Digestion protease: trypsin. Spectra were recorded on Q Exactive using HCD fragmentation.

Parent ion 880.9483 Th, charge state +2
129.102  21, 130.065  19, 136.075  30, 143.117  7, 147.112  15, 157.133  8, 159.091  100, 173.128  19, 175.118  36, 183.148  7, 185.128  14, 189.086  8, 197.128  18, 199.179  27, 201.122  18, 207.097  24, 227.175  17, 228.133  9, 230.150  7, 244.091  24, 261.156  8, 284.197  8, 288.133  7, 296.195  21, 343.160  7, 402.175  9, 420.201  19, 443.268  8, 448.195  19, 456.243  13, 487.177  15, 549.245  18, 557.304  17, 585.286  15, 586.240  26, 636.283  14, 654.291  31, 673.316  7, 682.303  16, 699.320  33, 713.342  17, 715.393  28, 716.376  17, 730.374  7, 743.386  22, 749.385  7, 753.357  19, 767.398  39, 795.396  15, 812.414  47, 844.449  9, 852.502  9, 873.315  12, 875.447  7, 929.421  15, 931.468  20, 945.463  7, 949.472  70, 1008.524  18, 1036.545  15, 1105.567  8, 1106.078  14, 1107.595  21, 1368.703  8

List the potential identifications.
LIDQDQVPVVFGGWTS
Chance of being right: 99%

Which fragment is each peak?
- 207.097: y2
- 654.291: y6
- 753.357: y7
- 949.472: y9
- 227.175: b2
- 585.286: b5
- 713.342: b6
- 812.414: b7
- 1008.524: b9
- 1107.595: b10
- 1368.703: b13
- 189.086: y2-18
- 636.283: y6-18
- 931.468: y9-18
- 795.396: b7-17
- 199.179: a2
- 296.195: internal-VPV
- 343.160: internal-DQV
- 402.175: internal-GGWT
- 448.195: internal-FGGW
- 487.177: internal-DQDQ
- 557.304: internal-PVVFGG
- 159.091: W immonium